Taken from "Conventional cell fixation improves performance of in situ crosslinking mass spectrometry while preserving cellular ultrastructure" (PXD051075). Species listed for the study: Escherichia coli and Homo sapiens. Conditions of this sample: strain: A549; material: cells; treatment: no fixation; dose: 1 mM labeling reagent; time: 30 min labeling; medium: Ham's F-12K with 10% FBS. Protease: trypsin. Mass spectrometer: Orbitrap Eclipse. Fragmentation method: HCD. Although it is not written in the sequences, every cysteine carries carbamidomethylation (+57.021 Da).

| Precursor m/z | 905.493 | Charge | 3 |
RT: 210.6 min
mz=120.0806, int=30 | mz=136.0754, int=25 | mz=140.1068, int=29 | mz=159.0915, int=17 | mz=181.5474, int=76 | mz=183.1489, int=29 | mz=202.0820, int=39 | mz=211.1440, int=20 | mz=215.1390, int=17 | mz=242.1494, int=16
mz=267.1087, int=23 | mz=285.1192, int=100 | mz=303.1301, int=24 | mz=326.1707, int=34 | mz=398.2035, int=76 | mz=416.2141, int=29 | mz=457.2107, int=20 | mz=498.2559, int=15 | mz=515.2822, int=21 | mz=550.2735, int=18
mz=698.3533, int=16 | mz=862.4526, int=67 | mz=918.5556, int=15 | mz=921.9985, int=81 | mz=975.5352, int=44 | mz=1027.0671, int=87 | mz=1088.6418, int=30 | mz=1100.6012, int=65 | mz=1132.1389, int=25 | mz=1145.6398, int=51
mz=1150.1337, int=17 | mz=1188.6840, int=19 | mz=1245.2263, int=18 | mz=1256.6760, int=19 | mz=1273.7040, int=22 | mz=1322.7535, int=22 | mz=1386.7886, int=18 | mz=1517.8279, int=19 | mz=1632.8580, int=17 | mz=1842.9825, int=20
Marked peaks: [(550.2735, "y5"), (862.4526, "y8"), (975.5352, "y9"), (1145.6398, "y11"), (1273.7040, "y12"), (1386.7886, "y13"), (1517.8279, "y14"), (1632.8580, "y15"), (1842.9825, "y17"), (921.9985, "y17(2+)"), (1027.0671, "y19(2+)"), (1100.6012, "y20(2+)"), (1150.1337, "y21(2+)"), (202.0820, "b2"), (303.1301, "b3"), (416.2141, "b4"), (515.2822, "b5"), (1256.6760, "y12-17"), (285.1192, "b3-18"), (398.2035, "b4-18"), (498.2559, "b5-17"), (183.1489, "int PL-28"), (211.1440, "int PL"), (215.1390, "int TI"), (242.1494, "int LQ"), (326.1707, "int PID"), (457.2107, "int PIDM"), (698.3533, "int PIDMLQ"), (120.0806, "immonium F")]
Candidates, best first:
  NSTIVFPLPIDMLQGIIGAK(+56.03)HSHLG: 85%
Modifications: propionylation on K20
Calculated monoisotopic mass: 2713.4625 Da
Source protein: Stomatin (STOM, P27105)
Protein positions: 264-288
Species: Homo sapiens
Neutral mass: 2713.457 Da